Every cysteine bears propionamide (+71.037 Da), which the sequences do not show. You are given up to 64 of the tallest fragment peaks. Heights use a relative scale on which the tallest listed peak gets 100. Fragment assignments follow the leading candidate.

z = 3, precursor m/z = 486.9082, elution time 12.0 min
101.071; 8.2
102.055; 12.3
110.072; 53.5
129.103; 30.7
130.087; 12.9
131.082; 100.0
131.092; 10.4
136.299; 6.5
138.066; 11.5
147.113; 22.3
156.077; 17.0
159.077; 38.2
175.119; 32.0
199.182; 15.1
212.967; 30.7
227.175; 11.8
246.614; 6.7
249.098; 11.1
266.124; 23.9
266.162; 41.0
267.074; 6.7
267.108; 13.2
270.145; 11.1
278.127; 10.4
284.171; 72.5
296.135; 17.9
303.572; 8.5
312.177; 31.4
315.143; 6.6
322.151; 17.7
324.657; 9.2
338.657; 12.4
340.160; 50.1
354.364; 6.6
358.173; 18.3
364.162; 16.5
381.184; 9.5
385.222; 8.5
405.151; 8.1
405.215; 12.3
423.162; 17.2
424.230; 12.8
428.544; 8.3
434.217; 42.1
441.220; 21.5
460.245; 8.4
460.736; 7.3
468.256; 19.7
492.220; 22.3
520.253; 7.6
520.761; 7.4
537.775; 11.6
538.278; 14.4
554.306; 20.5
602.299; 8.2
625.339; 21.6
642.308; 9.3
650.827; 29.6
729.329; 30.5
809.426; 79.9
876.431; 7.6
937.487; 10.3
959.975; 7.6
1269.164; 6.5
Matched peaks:
101.071: Imm-Q
102.055: Imm-E
110.072: Imm-H
131.082: a2
159.077: b2
175.119: y1
249.098: internal-EH-H2O
266.124: internal-HQ
267.108: internal-EH
312.177: y2
364.162: internal-PEH
405.215: y7++
434.217: y11+++
441.220: y3
460.245: y8-H2O++
460.736: y8-NH3++
492.220: internal-PEHQ
537.775: y9++
538.278: y9++ M+1
554.306: y4
602.299: y10++
625.339: y5
642.308: y11-NH3++
650.827: y11++
729.329: b7-H2O
809.426: y7
937.487: y8
Peptide call: SAPEHQPSALEHR
Match confidence: 99%
Mods: none | Elemental formula: C61H95N21O21 | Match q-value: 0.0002 | From protein: Catalase (CAT, P00432) | Protein positions: 410-422 | Taxon: Bos taurus | Observed mass: 1457.703 Da | Order not fixed by the main ion series: S1-A2, P7-S8

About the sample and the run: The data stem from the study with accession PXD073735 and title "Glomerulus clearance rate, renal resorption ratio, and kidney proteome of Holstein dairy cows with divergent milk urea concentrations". organism=Bos taurus. Sample details: strain: German Holstein; material: kidney cortex and medulla; medium: total mixed ration, 15% crude protein. Proteolysis was carried out with trypsin. Source instrument: Q Exactive HF.